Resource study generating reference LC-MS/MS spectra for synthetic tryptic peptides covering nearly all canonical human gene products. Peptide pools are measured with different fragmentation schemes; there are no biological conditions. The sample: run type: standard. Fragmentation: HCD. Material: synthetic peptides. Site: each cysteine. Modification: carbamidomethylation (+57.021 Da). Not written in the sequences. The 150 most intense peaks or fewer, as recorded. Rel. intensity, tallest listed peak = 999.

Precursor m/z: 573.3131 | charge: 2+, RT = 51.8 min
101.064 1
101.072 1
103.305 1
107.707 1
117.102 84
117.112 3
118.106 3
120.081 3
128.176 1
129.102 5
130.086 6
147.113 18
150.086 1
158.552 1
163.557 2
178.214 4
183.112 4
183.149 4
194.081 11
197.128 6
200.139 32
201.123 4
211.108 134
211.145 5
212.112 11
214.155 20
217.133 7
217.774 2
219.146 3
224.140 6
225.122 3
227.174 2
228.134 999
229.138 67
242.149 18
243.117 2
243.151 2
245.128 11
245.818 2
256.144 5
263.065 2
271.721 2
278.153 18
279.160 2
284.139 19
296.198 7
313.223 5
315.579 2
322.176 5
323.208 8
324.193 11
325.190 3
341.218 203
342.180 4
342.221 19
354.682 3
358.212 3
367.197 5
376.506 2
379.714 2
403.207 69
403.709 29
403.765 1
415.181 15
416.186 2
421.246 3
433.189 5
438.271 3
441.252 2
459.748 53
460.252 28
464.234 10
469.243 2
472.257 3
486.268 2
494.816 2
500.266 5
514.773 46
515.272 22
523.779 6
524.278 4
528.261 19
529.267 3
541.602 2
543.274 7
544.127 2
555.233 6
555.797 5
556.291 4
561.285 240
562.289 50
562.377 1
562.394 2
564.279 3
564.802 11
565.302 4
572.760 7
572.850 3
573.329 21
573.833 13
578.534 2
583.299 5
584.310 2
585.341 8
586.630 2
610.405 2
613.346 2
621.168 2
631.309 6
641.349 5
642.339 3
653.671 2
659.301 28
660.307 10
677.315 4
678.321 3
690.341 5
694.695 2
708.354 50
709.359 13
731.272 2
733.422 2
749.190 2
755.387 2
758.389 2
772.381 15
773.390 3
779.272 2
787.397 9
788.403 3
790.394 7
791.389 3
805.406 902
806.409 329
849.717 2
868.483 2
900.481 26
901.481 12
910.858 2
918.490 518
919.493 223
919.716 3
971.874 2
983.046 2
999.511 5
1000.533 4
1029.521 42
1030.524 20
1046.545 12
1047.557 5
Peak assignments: 101.072 (Imm-Q), 120.081 (Imm-F), 129.102 (y1-H2O), 130.086 (y1-NH3), 147.113 (y1), 183.149 (int LP-CO), 200.139 (a2), 211.108 (b2-NH3), 211.145 (int LP), 212.112 (b2-NH3 isotope), 214.155 (int QL-CO), 217.133 (int PF-CO), 228.134 (b2), 229.138 (b2 isotope), 242.149 (int QL), 243.151 (int QL isotope), 245.128 (int PF), 256.144 (int PW-CO), 278.153 (y2), 284.139 (int PW), 313.223 (a3), 323.208 (b3-H2O), 324.193 (b3-NH3), 341.218 (b3), 342.180 (int PFP), 342.221 (b3 isotope), 354.682 (y5 2+), 358.212 (int LPF), 403.207 (y6 2+), 403.709 (y6 2+ isotope), 415.181 (int PWM), 416.186 (int PWM isotope), 421.246 (b4-NH3), 438.271 (b4), 459.748 (y7 2+), 460.252 (y7 2+ isotope), 464.234 (y3), 486.268 (int QLPF), 523.779 (y8 2+), 524.278 (y8 2+ isotope), 528.261 (int PFPW), 529.267 (int PFPW isotope), 543.274 (y4-H2O), 561.285 (y4), 562.289 (y4 isotope), 564.802 (parent-NH3 2+), 565.302 (parent-NH3 2+ isotope), 585.341 (b5), 659.301 (int PFPWM), 660.307 (int PFPWM isotope), 708.354 (y5), 709.359 (y5 isotope), 805.406 (y6), 806.409 (y6 isotope), 918.490 (y7), 919.493 (y7 isotope), 999.511 (b8), 1029.521 (y8-NH3), 1030.524 (y8-NH3 isotope), 1046.545 (y8), 1047.557 (y8 isotope)
Best hit: VQLPFPWMK
Confidence in the match: near certain
Lower-ranked matches: none